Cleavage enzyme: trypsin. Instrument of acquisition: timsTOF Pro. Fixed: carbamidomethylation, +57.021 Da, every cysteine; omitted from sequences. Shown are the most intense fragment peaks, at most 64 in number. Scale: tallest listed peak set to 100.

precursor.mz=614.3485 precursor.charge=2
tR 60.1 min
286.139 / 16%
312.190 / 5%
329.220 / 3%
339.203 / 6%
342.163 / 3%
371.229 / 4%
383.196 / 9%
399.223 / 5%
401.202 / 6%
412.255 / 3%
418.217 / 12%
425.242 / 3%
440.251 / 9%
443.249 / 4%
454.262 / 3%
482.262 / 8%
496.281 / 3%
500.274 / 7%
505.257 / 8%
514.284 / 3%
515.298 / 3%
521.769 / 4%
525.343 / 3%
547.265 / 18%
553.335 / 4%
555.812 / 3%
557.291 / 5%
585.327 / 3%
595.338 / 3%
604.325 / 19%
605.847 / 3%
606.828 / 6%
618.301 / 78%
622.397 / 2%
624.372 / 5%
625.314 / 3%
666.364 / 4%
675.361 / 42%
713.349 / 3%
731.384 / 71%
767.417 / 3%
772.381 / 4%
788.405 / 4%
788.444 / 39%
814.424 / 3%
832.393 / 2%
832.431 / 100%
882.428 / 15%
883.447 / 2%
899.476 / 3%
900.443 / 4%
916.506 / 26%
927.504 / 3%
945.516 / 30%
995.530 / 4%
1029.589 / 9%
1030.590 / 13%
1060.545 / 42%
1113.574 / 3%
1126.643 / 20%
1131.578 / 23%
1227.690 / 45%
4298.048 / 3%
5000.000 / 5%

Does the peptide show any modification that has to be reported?
No, none.

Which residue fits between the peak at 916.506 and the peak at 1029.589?
Here the gap is 113.083, a match for leucine or isoleucine (L/I) with its residue mass of 113.084.

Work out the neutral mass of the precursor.
It comes to 1226.682 Da, via (m/z − 1.00728) × 2.

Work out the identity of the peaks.
505.257 (y4), 604.325 (y5), 675.361 (y6), 788.444 (y7), 916.506 (y8), 1029.589 (y9), 515.298 (y9 2+), 1126.643 (y10), 312.190 (b3), 440.251 (b4), 553.335 (b5), 624.372 (b6), 899.476 (y8-NH3), 412.255 (a4), 525.343 (a5), 1227.690 (prec), 339.203 (internal-PIQ), 622.397 (internal-PIQLAV)

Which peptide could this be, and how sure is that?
{"TPIQLAVCLGR": "almost certain"}